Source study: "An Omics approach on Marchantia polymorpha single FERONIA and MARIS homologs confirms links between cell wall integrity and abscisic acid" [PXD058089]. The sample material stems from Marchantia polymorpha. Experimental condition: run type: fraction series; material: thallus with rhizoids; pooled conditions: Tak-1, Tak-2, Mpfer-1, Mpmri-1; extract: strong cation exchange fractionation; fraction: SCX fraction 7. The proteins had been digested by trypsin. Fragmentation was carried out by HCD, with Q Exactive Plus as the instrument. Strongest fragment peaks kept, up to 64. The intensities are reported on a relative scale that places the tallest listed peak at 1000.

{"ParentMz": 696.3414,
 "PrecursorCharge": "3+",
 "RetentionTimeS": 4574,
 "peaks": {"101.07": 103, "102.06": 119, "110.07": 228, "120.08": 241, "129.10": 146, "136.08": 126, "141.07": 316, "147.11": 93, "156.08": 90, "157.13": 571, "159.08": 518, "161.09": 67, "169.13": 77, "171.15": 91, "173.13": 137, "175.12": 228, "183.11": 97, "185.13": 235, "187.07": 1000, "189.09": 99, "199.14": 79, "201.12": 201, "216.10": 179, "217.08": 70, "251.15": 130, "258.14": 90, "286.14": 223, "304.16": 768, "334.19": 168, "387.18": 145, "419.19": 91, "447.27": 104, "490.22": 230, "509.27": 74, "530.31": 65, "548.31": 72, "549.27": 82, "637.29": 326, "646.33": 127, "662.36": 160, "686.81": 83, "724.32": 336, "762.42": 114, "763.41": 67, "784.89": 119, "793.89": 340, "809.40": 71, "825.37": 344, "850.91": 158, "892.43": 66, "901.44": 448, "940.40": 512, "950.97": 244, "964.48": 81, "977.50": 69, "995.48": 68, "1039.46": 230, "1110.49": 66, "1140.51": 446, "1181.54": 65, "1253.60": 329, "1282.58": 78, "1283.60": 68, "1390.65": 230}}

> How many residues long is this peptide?
Number of residues: 19.

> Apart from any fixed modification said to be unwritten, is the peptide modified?
Modifications to report: none.

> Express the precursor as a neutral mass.
Neutral mass = 3 × (m/z − 1.00728) = 2086.002 Da.

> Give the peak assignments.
{"102.06": "E immonium", "110.07": "H immonium", "120.08": "F immonium", "159.08": "a2+", "161.09": "internal-TS-CO", "173.13": "internal-VT-CO", "175.12": "y1+", "183.11": "internal-VT-H2O", "187.07": "b2+", "189.09": "internal-TS", "201.12": "internal-VT", "216.10": "internal-TN", "217.08": "internal-DT", "251.15": "internal-HL", "258.14": "a3+", "286.14": "b3+", "304.16": "y2+", "334.19": "internal-PVH", "387.18": "b4+", "419.19": "y3+", "447.27": "internal-PVHL", "490.22": "y4+", "548.31": "internal-PVHLT", "637.29": "y5+", "724.32": "y6+", "784.89": "y14-H2O++", "793.89": "y14++", "825.37": "y7+", "850.91": "y15++", "892.43": "b17++", "901.44": "y16++", "940.40": "y8+", "950.97": "y17++", "1039.46": "y9+", "1140.51": "y10+", "1253.60": "y11+", "1390.65": "y12+"}

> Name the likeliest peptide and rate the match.
GEVTNPVHLTVDTSFADER - almost certain

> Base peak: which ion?
That peak, m/z 187.07, is b2+: the first 2 residues (GE), charge 1+.